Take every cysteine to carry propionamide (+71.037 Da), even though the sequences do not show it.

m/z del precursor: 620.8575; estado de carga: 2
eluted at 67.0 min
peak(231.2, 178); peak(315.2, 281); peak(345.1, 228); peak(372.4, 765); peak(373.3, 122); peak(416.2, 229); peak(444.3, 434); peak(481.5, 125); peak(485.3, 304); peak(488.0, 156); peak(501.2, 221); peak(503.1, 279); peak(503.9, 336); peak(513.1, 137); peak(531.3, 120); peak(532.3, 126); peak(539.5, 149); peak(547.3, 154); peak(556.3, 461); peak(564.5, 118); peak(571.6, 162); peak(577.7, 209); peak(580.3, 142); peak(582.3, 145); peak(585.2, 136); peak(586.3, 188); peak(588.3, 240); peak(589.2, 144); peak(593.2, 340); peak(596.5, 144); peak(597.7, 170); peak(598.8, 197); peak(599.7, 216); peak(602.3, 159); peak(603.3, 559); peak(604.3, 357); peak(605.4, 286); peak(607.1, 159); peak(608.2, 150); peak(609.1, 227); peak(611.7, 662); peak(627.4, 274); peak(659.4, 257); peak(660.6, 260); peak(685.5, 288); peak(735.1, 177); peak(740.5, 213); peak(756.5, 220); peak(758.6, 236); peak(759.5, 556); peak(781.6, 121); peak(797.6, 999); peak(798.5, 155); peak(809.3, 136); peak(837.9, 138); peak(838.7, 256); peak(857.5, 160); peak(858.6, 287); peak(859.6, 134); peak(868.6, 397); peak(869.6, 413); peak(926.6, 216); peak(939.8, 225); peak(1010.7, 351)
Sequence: VMAAAGIAAIGPAK
Assignment confidence: secure, 99%
Modified residues: none | Calculated monoisotopic mass: 1239.7009 Da | Intensity explained: 44% | Backbone bonds with an ion: 10 of 13 | Taxon: Homo sapiens | Observed mass: 1239.700 Da | Stretches of unproven order: P12-K14
Assignments:
  231.2 b2
  315.2 y3
  372.4 y4
  416.2 a5
  444.3 b5
  485.3 y5
  501.2 b6
  556.3 y6
  571.6 y13^2+
  611.7 p-18^2+
  627.4 y7
  685.5 b8
  740.5 y8
  756.5 b9
  797.6 y9
  798.5 y9 13C
  868.6 y10
  869.6 b10
  926.6 b11
  1010.7 y12

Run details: organism=Homo sapiens. The peptides result from digestion with trypsin. Peptides were fragmented with CID and the spectra were recorded on LTQ Orbitrap Velos. Fragment masses are of low resolution, good to about 0.5 m/z.